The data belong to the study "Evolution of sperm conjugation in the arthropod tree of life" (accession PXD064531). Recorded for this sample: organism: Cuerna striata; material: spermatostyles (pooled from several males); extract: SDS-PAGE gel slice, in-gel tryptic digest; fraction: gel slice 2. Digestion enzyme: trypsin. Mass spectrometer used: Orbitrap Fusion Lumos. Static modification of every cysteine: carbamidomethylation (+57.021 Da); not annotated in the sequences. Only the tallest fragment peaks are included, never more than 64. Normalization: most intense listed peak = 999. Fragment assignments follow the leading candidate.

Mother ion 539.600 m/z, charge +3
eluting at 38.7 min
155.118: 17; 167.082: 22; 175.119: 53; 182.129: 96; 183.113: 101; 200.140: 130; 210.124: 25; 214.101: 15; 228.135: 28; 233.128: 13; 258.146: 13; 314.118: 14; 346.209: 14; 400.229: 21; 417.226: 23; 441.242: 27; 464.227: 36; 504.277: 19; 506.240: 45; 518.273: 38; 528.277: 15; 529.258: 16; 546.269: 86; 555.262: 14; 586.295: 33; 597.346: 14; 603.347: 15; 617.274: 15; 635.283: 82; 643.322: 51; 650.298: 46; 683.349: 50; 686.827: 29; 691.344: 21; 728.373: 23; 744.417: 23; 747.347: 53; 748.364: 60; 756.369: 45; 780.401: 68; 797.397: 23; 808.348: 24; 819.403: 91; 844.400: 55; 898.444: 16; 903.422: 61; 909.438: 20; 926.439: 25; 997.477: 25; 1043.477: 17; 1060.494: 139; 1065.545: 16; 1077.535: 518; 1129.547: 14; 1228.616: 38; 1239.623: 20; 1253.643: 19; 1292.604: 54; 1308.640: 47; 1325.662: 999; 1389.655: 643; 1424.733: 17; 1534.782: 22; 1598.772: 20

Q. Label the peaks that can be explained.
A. 175.119: y1, 200.140: a2, 210.124: b2-H2O, 228.135: b2, 400.229: y4-CH4SO, 417.226: internal-PYR, 464.227: y4, 546.269: internal-PYRE, 586.295: y6-CH4SO, 643.322: internal-PYREP, 650.298: y6, 683.349: y7-CH4SO, 686.827: y12-NH3^2+, 747.347: y7, 756.369: b6-NH3, 780.401: y8-CH4SO, 844.400: y8, 909.438: y9-CH4SO, 1065.545: y10-CH4SO, 1129.547: y10, 1228.616: y11-CH4SO, 1292.604: y11, 1325.662: y12-CH4SO, 1389.655: y12, 1424.733: y13-CH4SO

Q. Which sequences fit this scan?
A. QVPYREPPGEAM[Oxidation]AR
Estimated confidence: 0.98

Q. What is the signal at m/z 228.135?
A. m/z 228.135, ion b2, the first 2 residues (QV), charge 1+.